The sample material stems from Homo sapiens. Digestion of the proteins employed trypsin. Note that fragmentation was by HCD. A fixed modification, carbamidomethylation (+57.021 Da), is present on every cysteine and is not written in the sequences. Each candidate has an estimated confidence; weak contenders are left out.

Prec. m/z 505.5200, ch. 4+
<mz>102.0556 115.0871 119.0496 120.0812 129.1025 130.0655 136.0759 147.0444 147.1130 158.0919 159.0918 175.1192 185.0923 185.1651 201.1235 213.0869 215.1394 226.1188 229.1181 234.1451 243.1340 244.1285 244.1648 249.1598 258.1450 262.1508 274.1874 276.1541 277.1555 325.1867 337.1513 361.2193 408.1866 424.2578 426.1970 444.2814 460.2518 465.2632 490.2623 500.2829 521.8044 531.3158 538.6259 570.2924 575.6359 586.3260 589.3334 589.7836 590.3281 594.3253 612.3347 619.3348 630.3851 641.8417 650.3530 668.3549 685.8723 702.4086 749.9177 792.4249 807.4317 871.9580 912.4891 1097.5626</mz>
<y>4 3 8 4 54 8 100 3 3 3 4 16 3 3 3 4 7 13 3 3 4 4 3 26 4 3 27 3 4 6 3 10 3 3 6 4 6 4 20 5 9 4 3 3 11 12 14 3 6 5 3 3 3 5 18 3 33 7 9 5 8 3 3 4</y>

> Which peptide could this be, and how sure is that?
YLEDKAQELARLEGEVR (0.99)

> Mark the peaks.
imm E = 102.0556; imm Y = 136.0759; y1-NH3 = 158.0919; y1 = 175.1192; internal EV-CO = 201.1235; internal LE-CO = 215.1394; internal EV = 229.1181; internal LE = 243.1340; internal DK = 244.1285; a2 = 249.1598; y2 = 274.1874; b2 = 277.1555; y4 = 460.2518; y8++ = 465.2632; y13+++ = 500.2829; y9++ = 521.8044; y14+++ = 538.6259; y10++ = 586.3260; y16+++ = 619.3348; y11-NH3++ = 641.8417; y11++ = 650.3530; y12++ = 685.8723; y13++ = 749.9177; y14++ = 807.4317; y15++ = 871.9580; y8-NH3 = 912.4891

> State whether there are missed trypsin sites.
No cut occurred after K5 and R11, so the count is 2.

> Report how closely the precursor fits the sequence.
The computed m/z is 505.5181; the error is therefore +3.8 ppm.

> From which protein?
Laminin subunit beta-1 (LAMB1, P07942), residues 1753 to 1769.